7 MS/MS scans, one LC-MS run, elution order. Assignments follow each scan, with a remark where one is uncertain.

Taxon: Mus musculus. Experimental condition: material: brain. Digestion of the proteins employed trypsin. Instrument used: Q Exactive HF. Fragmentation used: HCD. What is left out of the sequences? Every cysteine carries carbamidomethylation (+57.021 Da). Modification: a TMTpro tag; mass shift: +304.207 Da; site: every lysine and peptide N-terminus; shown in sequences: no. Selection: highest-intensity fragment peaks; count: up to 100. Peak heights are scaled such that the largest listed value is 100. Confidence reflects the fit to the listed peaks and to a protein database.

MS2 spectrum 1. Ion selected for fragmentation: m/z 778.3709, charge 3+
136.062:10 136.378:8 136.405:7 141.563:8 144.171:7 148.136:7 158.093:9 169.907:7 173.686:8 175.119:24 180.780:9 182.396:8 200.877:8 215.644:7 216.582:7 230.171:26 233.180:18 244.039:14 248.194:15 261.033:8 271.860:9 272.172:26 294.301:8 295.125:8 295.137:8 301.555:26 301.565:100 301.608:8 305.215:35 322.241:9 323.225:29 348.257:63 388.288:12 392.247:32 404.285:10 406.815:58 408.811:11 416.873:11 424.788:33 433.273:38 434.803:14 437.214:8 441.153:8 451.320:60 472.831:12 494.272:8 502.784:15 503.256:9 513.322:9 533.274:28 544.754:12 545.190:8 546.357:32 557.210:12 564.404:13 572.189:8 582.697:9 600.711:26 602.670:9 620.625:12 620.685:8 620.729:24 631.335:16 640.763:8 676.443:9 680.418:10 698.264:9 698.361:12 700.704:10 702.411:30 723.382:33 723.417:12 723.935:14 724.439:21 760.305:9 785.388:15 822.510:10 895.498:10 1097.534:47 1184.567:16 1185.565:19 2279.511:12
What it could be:
* QLSS(ph)PNHSPSQSPNQSPR picked at isotope +1 (55%)
* QLS(ph)SPNHSPSQSPNQSPR picked at isotope +1 (30%)
* QLS(ph)SPN(deam)HSPSQSPNQSPR (5%)
Matched peaks for the first candidate:
* 175.12 = y1
* 272.17 = y2
* 698.36 = y6
* 785.39 = y7
* 1097.53 = y10
* 1184.57 = y11
* 433.27 = b1
* 546.36 = b2
* 158.09 = y1-NH3
* 702.41 = b4-H3PO4
* 305.22 = tag ion
* 1185.57 = y11+i

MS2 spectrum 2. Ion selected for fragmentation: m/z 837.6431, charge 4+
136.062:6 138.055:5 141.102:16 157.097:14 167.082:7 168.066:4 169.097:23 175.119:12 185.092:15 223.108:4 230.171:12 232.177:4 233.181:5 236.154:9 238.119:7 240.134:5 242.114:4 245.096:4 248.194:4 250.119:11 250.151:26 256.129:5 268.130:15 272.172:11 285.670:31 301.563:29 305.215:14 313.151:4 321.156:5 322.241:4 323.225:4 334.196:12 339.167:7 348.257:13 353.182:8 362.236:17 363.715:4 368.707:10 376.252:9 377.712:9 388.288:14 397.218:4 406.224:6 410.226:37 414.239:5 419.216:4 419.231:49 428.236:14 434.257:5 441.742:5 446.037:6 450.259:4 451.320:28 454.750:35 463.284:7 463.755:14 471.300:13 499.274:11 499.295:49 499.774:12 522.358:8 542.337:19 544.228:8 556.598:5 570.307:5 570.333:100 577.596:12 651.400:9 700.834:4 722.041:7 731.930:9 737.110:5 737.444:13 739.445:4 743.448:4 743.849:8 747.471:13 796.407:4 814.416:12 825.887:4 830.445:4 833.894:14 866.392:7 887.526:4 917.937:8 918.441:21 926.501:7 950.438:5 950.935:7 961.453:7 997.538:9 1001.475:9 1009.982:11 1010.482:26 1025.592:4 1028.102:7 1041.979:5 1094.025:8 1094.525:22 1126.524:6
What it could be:
* GHAPSTAAPAPSPAPM(ox)SSSVQS(ph)DEERQPR picked at isotope +2 (45%)
* GHAPSTAAPAPSPAPM(ox)SS(ph)SVQSDEERQPR picked at isotope +2 (15%)
* GHAPSTAAPAPSPAPM(ox)S(ph)SSVQSDEERQPR picked at isotope +2 (15%)
* GHAPSTAAPAPS(ph)PAPM(ox)SSSVQSDEERQPR picked at isotope +2 (10%)
Positional isomers that this scan does not fully resolve.
Matched peaks for the first candidate:
* 175.12 = y1
* 272.17 = y2
* 814.42 = y6
* 362.24 = b1
* 499.30 = b2
* 250.15 = b2^2
* 570.33 = b3
* 285.67 = b3^2
* 334.20 = b4^2
* 377.71 = b5^2
* 428.24 = b6^2
* 926.50 = b7
* 463.76 = b7^2
* 997.54 = b8
* 499.27 = b8^2
* 796.41 = y6-H2O
* 1126.52 = y9-H3PO4
* 743.85 = y13-H3PO4^2
* 1041.98 = y19-H3PO4^2
* 368.71 = b5-H2O^2
* 419.23 = b6-H2O^2
* 454.75 = b7-H2O^2
* 471.30 = a2
* 542.34 = a3
* 141.10 = int(AP-CO)
* 157.10 = int(PS-CO)
* 167.08 = int(PS-H2O)
* 169.10 = int(AP)
* 185.09 = int(PS)
* 238.12 = int(APS-H2O)
* 240.13 = int(AAP)
* 245.10 = int(PM(ox))
* 256.13 = int(APS)
* 353.18 = int(PAPS)
* 305.22 = tag ion
* 499.77 = b8^2+i

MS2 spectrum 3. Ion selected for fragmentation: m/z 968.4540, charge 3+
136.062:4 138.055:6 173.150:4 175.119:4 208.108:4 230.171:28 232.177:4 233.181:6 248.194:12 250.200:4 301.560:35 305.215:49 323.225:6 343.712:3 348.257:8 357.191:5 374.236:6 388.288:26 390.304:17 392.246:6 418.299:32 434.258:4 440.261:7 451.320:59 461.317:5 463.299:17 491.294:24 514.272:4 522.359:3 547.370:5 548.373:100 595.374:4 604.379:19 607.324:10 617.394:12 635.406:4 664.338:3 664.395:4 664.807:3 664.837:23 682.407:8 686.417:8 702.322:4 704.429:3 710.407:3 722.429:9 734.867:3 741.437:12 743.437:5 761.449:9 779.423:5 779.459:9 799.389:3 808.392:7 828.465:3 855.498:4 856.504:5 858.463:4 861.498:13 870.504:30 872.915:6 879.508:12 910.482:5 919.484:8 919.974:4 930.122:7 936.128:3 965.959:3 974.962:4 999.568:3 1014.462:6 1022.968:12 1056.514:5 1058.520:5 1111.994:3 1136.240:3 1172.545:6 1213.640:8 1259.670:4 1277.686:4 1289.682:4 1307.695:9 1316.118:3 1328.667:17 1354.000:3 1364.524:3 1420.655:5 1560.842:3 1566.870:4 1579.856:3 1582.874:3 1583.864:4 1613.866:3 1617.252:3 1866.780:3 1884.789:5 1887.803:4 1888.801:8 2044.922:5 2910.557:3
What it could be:
* WLHSGRGDDASEEGQN(deam)GS(ph)SPK (80%)
* WLHSGRGDDASEEGQ(deam)NGS(ph)SPK (10%)
Matched peaks for the first candidate:
* 451.32 = y1
* 548.37 = y2
* 635.41 = y3
* 491.29 = b1
* 604.38 = b2
* 741.44 = b3
* 828.47 = b4
* 1213.64 = b8
* 607.32 = b8^2
* 1328.67 = b9
* 664.84 = b9^2
* 808.39 = b12^2
* 872.92 = b13^2
* 2044.92 = b16
* 1022.97 = b16^2
* 617.39 = y3-H2O
* 704.43 = y4-H3PO4
* 761.45 = y5-H3PO4
* 734.87 = b11-H2O^2
* 799.39 = b12-H2O^2
* 1014.46 = b16-NH3^2
* 463.30 = a1
* 305.22 = tag ion

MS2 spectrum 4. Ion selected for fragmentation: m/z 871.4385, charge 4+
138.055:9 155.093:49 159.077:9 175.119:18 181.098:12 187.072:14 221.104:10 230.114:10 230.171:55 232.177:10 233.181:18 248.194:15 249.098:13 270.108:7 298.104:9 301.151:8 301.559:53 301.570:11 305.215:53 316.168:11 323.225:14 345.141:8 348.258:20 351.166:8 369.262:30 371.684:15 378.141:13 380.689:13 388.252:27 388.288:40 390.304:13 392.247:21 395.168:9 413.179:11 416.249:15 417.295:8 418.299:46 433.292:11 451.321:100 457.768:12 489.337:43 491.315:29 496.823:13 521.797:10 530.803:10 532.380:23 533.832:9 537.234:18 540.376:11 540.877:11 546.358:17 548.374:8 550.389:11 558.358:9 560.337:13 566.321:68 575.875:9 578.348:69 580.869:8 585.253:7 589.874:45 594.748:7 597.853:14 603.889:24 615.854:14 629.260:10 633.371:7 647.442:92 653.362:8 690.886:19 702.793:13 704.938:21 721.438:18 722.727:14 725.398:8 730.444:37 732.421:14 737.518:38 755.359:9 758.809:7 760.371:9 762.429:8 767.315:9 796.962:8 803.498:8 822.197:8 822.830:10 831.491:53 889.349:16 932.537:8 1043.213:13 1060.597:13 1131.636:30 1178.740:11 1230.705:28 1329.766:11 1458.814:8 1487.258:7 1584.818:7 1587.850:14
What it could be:
* KGAAEEADS(ph)EDS(ph)DAEEKPVK picked at isotope +1 (99%)
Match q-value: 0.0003
Matched peaks:
* 451.32 = y1
* 550.39 = y2
* 647.44 = y3
* 540.38 = y4^2
* 704.94 = y7^2
* 737.52 = b1
* 369.26 = b1^2
* 433.29 = b3^2
* 597.85 = b6^2
* 633.37 = b7^2
* 690.89 = b8^2
* 532.38 = y2-H2O
* 796.96 = y9-H3PO4^2
* 725.40 = b9-H3PO4^2
* 305.22 = tag ion
* 540.88 = y4^2+i

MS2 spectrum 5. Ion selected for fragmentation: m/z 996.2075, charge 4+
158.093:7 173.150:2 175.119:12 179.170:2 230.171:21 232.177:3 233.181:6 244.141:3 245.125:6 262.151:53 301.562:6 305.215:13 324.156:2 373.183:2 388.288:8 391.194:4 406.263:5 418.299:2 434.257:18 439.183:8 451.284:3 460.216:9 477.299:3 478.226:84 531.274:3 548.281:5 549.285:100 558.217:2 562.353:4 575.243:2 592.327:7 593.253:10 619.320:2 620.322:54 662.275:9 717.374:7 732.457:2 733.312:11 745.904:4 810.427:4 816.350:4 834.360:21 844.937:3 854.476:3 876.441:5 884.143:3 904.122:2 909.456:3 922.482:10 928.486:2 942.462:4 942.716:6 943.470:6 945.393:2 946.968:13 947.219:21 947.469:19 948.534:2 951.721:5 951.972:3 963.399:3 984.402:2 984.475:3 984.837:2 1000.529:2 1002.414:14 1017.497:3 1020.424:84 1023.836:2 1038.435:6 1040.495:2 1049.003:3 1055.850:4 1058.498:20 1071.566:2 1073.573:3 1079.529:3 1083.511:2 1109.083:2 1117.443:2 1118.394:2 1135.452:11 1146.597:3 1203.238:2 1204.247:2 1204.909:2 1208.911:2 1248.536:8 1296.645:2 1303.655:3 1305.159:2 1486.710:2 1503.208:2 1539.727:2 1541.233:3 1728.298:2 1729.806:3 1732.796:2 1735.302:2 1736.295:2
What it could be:
* EDAPPEDKES(ph)ESEAKLDGETAS(ph)DSESR picked at isotope +1 (95%)
Matched peaks:
* 175.12 = y1
* 262.15 = y2
* 391.19 = y3
* 478.23 = y4
* 593.25 = y5
* 1118.39 = y10
* 434.26 = b1
* 549.29 = b2
* 620.32 = b3
* 717.37 = b4
* 943.47 = b6
* 1058.50 = b7
* 745.90 = b8^2
* 810.43 = b9^2
* 158.09 = y1-NH3
* 244.14 = y2-H2O
* 245.13 = y2-NH3
* 373.18 = y3-H2O
* 460.22 = y4-H2O
* 575.24 = y5-H2O
* 662.28 = y6-H3PO4
* 733.31 = y7-H3PO4
* 834.36 = y8-H3PO4
* 963.40 = y9-H3PO4
* 1020.42 = y10-H3PO4
* 1135.45 = y11-H3PO4
* 1248.54 = y12-H3PO4
* 876.44 = y14-H3PO4^2
* 984.48 = y16-H3PO4^2
* 1049.00 = y17-H3PO4^2
* 531.27 = b2-H2O
* 1040.50 = b7-H2O
* 844.94 = b10-H3PO4^2
* 909.46 = b11-H3PO4^2
* 1017.50 = b13-H3PO4^2
* 406.26 = a1
* 592.33 = a3
* 324.16 = int(PPE)
* 439.18 = int(PPED)
* 562.35 = int(KE)
* 732.46 = int(AKLD)
* 1000.53 = int(PPEDKE)
* 305.22 = tag ion

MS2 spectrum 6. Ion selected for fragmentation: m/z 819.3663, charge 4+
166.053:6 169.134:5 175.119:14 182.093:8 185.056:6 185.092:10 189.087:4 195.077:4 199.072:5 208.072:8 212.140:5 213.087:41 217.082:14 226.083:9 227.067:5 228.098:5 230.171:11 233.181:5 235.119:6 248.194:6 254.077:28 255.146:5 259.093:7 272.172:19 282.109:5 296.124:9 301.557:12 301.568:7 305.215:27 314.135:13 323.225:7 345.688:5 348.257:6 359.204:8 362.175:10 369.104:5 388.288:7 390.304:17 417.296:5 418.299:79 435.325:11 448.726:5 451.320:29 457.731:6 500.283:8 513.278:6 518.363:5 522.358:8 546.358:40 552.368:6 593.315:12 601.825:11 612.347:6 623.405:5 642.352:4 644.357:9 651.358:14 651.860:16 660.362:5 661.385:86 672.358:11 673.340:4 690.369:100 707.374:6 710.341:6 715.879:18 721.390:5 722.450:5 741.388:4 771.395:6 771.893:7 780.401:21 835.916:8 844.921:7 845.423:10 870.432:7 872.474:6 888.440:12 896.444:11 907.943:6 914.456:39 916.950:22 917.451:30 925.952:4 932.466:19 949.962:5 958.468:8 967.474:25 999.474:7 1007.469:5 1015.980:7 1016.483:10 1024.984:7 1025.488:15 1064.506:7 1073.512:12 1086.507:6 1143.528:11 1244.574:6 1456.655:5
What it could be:
* LQDSS(ph)DPDTGSEEEVSSRLS(ph)PPHSPR picked at isotope +1 (50%)
* LQDS(ph)SDPDTGSEEEVSSRLS(ph)PPHSPR picked at isotope +1 (40%)
Positional isomers that this scan does not fully resolve.
Matched peaks for the first candidate:
* 175.12 = y1
* 272.17 = y2
* 359.20 = y3
* 593.32 = y5
* 690.37 = y6
* 345.69 = y6^2
* 418.30 = b1
* 546.36 = b2
* 661.39 = b3
* 255.15 = y2-NH3
* 672.36 = y6-H2O
* 673.34 = y6-NH3
* 872.47 = y8-H3PO4
* 601.83 = y11-H3PO4^2
* 651.36 = y12-H3PO4^2
* 715.88 = y13-H3PO4^2
* 780.40 = y14-H3PO4^2
* 844.92 = y15-H3PO4^2
* 888.44 = y16-H3PO4^2
* 916.95 = y17-H3PO4^2
* 967.47 = y18-H3PO4^2
* 1024.98 = y19-H3PO4^2
* 1073.51 = y20-H3PO4^2
* 644.36 = b3-NH3
* 932.47 = b6-H3PO4
* 390.30 = a1
* 518.36 = a2
* 185.09 = int(SP)
* 189.09 = int(DT-CO)
* 199.07 = int(DT-H2O)
* 213.09 = int(DP)
* 217.08 = int(DT)
* 235.12 = int(PH)
* 259.09 = int(EE)
* 296.12 = int(PDT-H2O)
* 314.14 = int(PDT)
* 305.22 = tag ion
* 651.86 = y12-H3PO4^2+i
* 845.42 = y15-H3PO4^2+i
* 917.45 = y17-H3PO4^2+i
* 1025.49 = y19-H3PO4^2+i

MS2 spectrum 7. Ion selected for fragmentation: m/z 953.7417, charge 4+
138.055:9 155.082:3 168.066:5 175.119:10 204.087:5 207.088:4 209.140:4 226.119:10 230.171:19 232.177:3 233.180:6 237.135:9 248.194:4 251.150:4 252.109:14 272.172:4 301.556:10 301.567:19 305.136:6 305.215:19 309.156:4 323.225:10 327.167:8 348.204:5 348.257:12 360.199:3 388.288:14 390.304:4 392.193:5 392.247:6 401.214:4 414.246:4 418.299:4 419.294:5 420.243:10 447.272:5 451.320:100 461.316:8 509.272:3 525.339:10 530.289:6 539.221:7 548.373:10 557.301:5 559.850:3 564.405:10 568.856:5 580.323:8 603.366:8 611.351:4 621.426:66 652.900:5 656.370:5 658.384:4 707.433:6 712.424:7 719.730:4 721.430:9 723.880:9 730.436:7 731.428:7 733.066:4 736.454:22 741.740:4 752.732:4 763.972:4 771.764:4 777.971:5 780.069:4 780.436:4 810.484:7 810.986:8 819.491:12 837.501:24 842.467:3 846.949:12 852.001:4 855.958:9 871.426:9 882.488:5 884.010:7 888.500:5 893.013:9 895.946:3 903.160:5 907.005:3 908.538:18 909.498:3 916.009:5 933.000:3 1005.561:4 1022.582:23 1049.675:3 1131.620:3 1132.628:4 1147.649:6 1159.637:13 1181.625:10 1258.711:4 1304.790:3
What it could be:
* RKSS(ph)SSVHLM(ox)EPQT(ph)TVVHNATDGIK picked at isotope +1 (30%)
* RKS(ph)SSSVHLM(ox)EPQT(ph)TVVHNATDGIK picked at isotope +1 (20%)
* RKSS(ph)SSVHLM(ox)EPQTT(ph)VVHNATDGIK picked at isotope +1 (20%)
* RKS(ph)SSSVHLM(ox)EPQTT(ph)VVHNATDGIK picked at isotope +1 (15%)
Positional isomers that this scan does not fully resolve.
Matched peaks for the first candidate:
* 451.32 = y1
* 564.41 = y2
* 621.43 = y3
* 736.45 = y4
* 837.50 = y5
* 908.54 = y6
* 1022.58 = y7
* 1159.64 = y8
* 580.32 = y8^2
* 1258.71 = y9
* 420.24 = y9^3
* 461.32 = b1
* 1147.65 = b4
* 819.49 = y5-H2O
* 1005.56 = y7-NH3
* 1049.68 = b4-H3PO4
* 525.34 = b4-H3PO4^2
* 568.86 = b5-H3PO4^2
* 730.44 = b8-H3PO4^2
* 209.14 = int(VH-CO)
* 226.12 = int(PQ)
* 237.14 = int(VH)
* 251.15 = int(HL)
* 252.11 = int(HN)
* 305.22 = tag ion